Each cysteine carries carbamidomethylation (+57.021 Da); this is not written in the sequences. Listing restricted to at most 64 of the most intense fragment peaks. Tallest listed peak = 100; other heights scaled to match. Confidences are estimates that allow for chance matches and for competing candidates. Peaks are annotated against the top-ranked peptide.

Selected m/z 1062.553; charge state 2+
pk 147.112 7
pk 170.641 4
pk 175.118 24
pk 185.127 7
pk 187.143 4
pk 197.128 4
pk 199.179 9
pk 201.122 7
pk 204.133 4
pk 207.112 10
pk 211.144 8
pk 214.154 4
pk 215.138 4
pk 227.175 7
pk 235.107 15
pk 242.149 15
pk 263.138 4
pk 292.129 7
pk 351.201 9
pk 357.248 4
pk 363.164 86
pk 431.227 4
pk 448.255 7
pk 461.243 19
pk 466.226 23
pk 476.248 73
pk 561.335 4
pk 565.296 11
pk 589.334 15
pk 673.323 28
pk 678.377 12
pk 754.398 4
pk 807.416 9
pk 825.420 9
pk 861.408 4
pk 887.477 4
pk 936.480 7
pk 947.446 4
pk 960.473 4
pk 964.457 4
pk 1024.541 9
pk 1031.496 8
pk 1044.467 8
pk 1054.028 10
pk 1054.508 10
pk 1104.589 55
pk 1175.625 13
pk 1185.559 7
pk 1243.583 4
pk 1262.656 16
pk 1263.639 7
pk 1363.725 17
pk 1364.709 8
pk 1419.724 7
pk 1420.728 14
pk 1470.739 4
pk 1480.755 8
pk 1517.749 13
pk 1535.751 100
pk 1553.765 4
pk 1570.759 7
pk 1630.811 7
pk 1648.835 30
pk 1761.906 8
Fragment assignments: 147.11 is y1+ | 204.13 is y2+ | 351.20 is y3+ | 466.23 is y4+ | 565.30 is y5+ | 678.38 is y6+ | 807.42 is y7+ | 1104.59 is y10+ | 1175.63 is y11+ | 1262.66 is y12+ | 1420.73 is y14+ | 1535.75 is y15+ | 1648.84 is y16+ | 1761.91 is y17+ | 235.11 is b2+ | 363.16 is b3+ | 476.25 is b4+ | 589.33 is b5+ | 1517.75 is y15-H2O+ | 1630.81 is y16-H2O+ | 936.48 is y18-H2O++ | 207.11 is a2+ | 448.26 is a4+ | 561.34 is a5+ | 1054.03 is p-NH3++ | 199.18 is internal LI-CO | 201.12 is internal SI | 214.15 is internal QL-CO | 227.18 is internal LI | 242.15 is internal QL | 292.13 is internal YQ
Peptide candidates:
- AYQLIN[Deamidated]GTSAPSIELVDFGK | 90%
Mods: deamidation on N6 | Theoretical neutral mass: 2123.0787 Da | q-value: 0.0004 | Order not fixed by the main ion series: A1-Y2, G7-T8, P11-I13

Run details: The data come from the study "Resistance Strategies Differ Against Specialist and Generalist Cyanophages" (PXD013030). Sample conditions: organism: Synechococcus; treatment: cyanophage infection. The proteins were cleaved with trypsin. Instrument: Q Exactive, HCD.